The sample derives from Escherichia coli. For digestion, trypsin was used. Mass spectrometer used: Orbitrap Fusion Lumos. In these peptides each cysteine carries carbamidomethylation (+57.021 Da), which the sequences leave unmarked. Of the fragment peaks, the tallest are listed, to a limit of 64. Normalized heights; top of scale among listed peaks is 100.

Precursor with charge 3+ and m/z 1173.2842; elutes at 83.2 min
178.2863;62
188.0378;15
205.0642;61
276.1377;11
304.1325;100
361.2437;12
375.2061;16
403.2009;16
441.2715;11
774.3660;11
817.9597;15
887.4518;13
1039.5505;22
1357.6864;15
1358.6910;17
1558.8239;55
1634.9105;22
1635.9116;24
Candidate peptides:
* GM[+15.9949]VVPGTLFEELGFNYIGPVDGHDVLGLITTLK	toss-up
Matched peaks:
205.0642	b2
276.1377	a3
304.1325	b3
361.2437	y3
375.2061	a4
403.2009	b4
817.9597	y16(2+)
1634.9105	y16
1635.9116	y16 iso1